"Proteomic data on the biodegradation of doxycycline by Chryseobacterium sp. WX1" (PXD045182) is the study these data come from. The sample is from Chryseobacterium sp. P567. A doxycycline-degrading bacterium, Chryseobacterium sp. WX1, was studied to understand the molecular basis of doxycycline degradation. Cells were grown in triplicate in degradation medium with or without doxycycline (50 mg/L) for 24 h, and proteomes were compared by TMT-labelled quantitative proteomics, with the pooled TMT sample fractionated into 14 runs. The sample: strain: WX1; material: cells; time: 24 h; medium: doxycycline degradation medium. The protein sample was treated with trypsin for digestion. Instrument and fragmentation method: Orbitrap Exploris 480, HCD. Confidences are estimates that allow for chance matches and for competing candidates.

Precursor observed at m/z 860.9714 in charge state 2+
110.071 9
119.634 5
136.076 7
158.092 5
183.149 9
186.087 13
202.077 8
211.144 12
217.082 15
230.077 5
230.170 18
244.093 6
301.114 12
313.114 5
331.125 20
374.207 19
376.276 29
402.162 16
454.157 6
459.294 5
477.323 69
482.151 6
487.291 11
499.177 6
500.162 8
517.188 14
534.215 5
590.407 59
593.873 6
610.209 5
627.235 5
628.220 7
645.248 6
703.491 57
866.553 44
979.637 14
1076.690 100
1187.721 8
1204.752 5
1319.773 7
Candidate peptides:
1) TDNADQPLYLITK[+229.1629] | almost certain
Calculated mass: 1719.9246 Da
Mass error: +2.1 ppm
Share of listed intensity explained: 93%
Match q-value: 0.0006
Residues the ladder does not order: T1-D2
Peaks accounted for:
| m/z | ion |
|---|---|
| 1076.690 | y7 |
| 477.323 | y2 |
| 590.407 | y3 |
| 703.491 | y4 |
| 866.553 | y5 |
| 376.276 | y1 |
| 331.125 | b3 |
| 374.207 | internal PLY |
| 230.170 | cleaved tag |
| 402.162 | b4 |
| 217.082 | b2 |
| 979.637 | y6 |
| 517.188 | b5 |
| 186.087 | internal NA |
| 301.114 | internal DNA |
| 211.144 | internal PL |
| 487.291 | internal PLYL |
| 183.149 | internal PL-CO |
| 1187.721 | y8-NH3 |
| 500.162 | b5-NH3 |
| 1319.773 | y9 |
| 136.076 | imm(Y) |
| 628.220 | b6-NH3 |
| 593.873 | y8-H2O^2+ |
| 499.177 | b5-H2O |
| 244.093 | internal DQ |
| 645.248 | b6 |
| 230.077 | internal DN |
| 158.092 | internal NA-CO |
| 313.114 | b3-H2O |
| 627.235 | b6-H2O |
| 1204.752 | y8 |